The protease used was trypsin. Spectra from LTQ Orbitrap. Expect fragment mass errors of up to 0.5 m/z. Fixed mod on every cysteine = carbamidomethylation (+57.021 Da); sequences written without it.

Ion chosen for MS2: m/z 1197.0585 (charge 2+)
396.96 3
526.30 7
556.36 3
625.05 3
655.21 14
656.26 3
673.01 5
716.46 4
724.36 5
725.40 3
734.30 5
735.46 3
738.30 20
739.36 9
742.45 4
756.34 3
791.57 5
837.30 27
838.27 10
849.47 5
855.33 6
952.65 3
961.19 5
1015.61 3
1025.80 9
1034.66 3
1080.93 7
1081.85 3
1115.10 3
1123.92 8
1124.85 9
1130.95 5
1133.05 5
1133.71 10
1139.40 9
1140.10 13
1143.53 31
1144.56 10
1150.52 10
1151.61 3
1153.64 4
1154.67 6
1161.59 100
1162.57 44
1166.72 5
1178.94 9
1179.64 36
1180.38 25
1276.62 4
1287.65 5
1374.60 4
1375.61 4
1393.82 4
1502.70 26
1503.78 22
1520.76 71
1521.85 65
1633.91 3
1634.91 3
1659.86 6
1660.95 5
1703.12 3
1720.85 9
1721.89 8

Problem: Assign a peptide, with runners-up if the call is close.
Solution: DVEETVSIPFDPSKDTFDHSK
Confidence: 0.99

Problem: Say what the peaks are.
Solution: y10 at 1161.59, y13 at 1520.76, y13 13C at 1521.85, y10 13C at 1162.57, y13-H2O at 1502.70, y13-H2O 13C at 1503.78, b6-H2O at 655.21, y20^2 at 1139.40, y15 at 1720.85, y18^2 at 1025.80, y15 13C at 1721.89, b8-H2O at 855.33, b15 at 1659.86, y6 at 734.30, b15 13C at 1660.95, y7 at 849.47, y17^2 at 961.19, b7-H2O at 742.45, y6-H2O at 716.46, y11 at 1276.62, b6-H2O 13C at 656.26, y6 13C at 735.46, y14 13C at 1634.91, y14 at 1633.91, b5-H2O at 556.36

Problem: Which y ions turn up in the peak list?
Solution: y6, y7, y10, y11, y13, y14, y15, y17, y18 and y20.